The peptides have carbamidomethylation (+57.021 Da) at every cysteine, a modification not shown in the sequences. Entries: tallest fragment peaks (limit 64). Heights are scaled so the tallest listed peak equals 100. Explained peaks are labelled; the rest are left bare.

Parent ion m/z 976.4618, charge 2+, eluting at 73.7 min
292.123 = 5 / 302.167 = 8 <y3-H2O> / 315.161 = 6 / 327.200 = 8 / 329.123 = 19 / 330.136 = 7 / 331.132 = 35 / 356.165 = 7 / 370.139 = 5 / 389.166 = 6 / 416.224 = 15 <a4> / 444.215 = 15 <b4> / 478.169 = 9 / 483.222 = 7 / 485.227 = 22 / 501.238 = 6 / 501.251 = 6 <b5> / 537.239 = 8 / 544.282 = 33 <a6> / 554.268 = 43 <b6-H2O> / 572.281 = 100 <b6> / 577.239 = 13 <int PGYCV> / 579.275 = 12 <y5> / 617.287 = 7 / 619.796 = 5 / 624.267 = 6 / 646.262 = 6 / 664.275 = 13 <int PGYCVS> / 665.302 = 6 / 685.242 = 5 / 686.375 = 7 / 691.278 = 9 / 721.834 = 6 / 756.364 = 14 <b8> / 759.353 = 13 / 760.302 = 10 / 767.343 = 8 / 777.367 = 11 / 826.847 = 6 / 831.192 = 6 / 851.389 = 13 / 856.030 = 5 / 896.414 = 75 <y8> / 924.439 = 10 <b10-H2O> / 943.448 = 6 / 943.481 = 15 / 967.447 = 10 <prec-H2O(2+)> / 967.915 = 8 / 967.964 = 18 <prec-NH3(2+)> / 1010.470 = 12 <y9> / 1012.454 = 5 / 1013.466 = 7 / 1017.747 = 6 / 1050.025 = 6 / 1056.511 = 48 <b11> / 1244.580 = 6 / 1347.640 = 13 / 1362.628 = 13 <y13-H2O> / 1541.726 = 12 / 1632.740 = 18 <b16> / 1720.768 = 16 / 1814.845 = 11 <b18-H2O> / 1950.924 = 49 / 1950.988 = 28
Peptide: SWGIGAPSSVNPGYCVSLT
Assignment confidence: high, 90%
Formula: C86H130N22O28S
Theoretical neutral mass: 1950.9146 Da
Share of listed intensity explained: 52%
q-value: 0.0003
Source protein: Lithostathine-1-alpha (REG1A, P05451)
Residues: 123-141
Protein's organism: Homo sapiens

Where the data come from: The enzyme used for digestion was trypsin.